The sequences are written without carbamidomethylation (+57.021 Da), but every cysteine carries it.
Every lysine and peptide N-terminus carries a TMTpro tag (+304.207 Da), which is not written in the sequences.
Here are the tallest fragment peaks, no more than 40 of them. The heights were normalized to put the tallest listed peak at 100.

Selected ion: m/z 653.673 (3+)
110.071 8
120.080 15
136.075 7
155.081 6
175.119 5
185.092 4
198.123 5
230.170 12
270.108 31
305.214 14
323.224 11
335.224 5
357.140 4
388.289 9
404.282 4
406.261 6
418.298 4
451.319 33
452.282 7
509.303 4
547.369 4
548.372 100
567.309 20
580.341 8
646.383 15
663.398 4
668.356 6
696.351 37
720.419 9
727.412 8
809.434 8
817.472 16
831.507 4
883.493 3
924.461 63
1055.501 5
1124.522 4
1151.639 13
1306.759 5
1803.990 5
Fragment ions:
451.319 → y1
548.372 → y2
663.398 → y3
720.419 → y4
817.472 → y5
452.282 → b1
567.309 → b2
696.351 → b3
809.434 → b4
924.461 → b5
1055.501 → b6
1124.522 → b7-H2O
668.356 → a3
155.081 → int PG
185.092 → int SP
270.108 → int PGD
357.140 → int SPGD
120.080 → F immonium
305.214 → whole tag
Peptide call: FDELDMSPGDPK
How sure: confident
Mods: only the fixed ones | Monoisotopic mass: 1957.9952 Da | Cleavages seen: 11 of 11 | Source protein: TBC1 domain family member 10A (Tbc1d10a, P58802) | Protein positions: 138-149 | Taxon: Mus musculus | Stretches of unproven order: none

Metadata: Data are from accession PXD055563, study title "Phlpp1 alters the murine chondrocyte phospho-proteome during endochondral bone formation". The sample was sourced from Mus musculus. Experimental condition: material: chondrocytes; extract: total protein (unenriched); fraction: 09. Digestion protease: trypsin. Acquisition was done on Orbitrap Fusion Lumos.